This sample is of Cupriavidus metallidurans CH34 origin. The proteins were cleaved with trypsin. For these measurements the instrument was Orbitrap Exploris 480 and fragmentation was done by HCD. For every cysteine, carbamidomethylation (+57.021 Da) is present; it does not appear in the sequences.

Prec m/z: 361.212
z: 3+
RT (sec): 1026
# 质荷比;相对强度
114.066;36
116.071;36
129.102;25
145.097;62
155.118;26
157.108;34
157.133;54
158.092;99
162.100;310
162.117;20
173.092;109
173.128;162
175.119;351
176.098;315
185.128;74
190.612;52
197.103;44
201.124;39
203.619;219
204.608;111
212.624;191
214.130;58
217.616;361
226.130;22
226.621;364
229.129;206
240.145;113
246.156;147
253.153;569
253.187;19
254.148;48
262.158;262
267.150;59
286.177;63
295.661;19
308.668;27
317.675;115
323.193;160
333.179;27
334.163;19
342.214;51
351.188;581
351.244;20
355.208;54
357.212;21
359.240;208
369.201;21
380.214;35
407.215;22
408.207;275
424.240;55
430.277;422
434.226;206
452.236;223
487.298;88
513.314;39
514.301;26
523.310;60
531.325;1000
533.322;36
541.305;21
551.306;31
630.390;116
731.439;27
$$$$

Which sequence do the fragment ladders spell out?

The precursor at m/z 361.212 with charge 3+ has a neutral mass of 1080.614 Da.

Reading the y ions from the C-terminus, with water plus a proton (19.018) as the start:
y1 175.119: +156.101 = R
y2 246.156: +71.037 = A
y3 359.240: +113.084 = L/I
y4 430.277: +71.037 = A
y5 531.325: +101.048 = T
y6 630.390: +99.065 = V
y7 731.439: +101.049 = T
Going from the last y ion to the whole peptide (MH+): 350.18 = a gap of unknown composition

b series (read from the N-terminus; start 1.007, a proton):
b2 214.130: +213.123 = a gap (could be G + R, or N + V, in either order)
b3 351.188: +137.058 = H
b4 452.236: +101.048 = T
b5 551.306: +99.070 = V

Sequence with mass gaps: (213.123 Da)HTVTALAR. L is written for L/I.

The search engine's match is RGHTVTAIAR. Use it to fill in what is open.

213.123 = RG (calculated 213.123)
Total: 1080.615 Da calculated, 1080.614 Da from the precursor.

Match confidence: 0.99
Peaks accounted for: 175.119 = y1, 246.156 = y2, 359.240 = y3, 430.277 = y4, 531.325 = y5, 630.390 = y6, 731.439 = y7, 214.130 = b2, 351.188 = b3, 176.098 = b3²⁺, 452.236 = b4, 226.621 = b4²⁺, 551.306 = b5, 157.108 = y1-H2O, 158.092 = y1-NH3, 229.129 = y2-NH3, 342.214 = y3-NH3, 513.314 = y5-H2O, 514.301 = y5-NH3, 197.103 = b2-NH3, 333.179 = b3-H2O, 334.163 = b3-NH3, 434.226 = b4-H2O, 217.616 = b4-H2O²⁺, 267.150 = b5-H2O²⁺, 317.675 = b6-H2O²⁺, 323.193 = a3, 424.240 = a4, 523.310 = a5, 355.208 = precursor-H2O³⁺, 145.097 = internal TA-CO, 157.133 = internal AI-CO, 173.092 = internal TA, 173.128 = internal TV-CO, 185.128 = internal AI, 201.124 = internal TV, 286.177 = internal TAI, 357.212 = internal TAIA